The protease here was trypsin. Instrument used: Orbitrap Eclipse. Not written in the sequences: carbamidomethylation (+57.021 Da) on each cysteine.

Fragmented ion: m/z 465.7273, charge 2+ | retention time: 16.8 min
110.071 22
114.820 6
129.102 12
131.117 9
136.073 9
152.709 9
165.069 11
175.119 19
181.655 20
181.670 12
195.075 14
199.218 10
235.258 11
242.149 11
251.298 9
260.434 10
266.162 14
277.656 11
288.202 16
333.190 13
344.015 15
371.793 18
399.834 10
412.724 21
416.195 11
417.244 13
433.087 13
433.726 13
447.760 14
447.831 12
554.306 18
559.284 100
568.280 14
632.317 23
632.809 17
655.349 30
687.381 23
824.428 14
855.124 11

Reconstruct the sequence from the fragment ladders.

The precursor at m/z 465.7273 with charge 2+ has a neutral mass of 929.440 Da.

y series, reading in from the C-terminus, initial value water plus a proton (19.018):
y1 175.119: +156.101 = R
y2 288.202: +113.083 = L/I
y3 417.244: +129.042 = E
y4 554.306: +137.062 = H
y5 655.349: +101.043 = T
Step from the last y ion to MH+: 275.10 = perhaps M(+15.99) + Q (order unknown)

The steps fix {275.10}THELR, where a mass stands for residues that they leave open. Read L as L or I.

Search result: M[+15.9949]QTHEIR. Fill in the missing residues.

M[+15.9949]Q weighs 275.094, for the gap of 275.10.
Calculated mass 929.439 Da; observed 929.440 Da.

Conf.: confident, 99%
Peak annotations: 655.349 [y5], 110.071 [Imm-H], 175.119 [y1], 554.306 [y4], 288.202 [y2], 417.244 [y3], 433.726 [parent-64(2+)], 277.656 [y4(2+)]